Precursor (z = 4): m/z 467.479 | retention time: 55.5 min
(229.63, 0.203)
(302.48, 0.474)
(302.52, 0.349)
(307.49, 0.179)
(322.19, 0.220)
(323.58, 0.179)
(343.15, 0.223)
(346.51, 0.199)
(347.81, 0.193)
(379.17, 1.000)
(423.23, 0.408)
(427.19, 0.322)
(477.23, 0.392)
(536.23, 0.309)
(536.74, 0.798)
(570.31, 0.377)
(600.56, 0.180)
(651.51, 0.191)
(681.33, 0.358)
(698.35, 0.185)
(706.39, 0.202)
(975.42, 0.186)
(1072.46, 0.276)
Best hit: HSGPHSPGPVTDQFTFR
P(correct): 90%
Modifications: none; Share of listed intensity explained: 40%; Cleavages seen: 6 of 16; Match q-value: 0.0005; Species: Homo sapiens; Observed mass: 1865.887 Da; Stretches of unproven order: H1-P4, H5-V10, T11-D12, F16-R17
Peak assignments:
| m/z | ion |
|---|---|
| 322.19 | y2 |
| 379.17 | b4 |
| 423.23 | y3 |
| 477.23 | b10(2+) |
| 570.31 | y4 |
| 681.33 | y5-NH3 |
| 698.35 | y5 |

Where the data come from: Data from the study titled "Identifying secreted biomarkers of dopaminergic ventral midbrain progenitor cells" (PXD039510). Origin (species): Homo sapiens. Recorded for this sample: method: label-free LC-MS/MS, Q Exactive HF-X. Peptides were produced with trypsin as the protease. These are HCD spectra.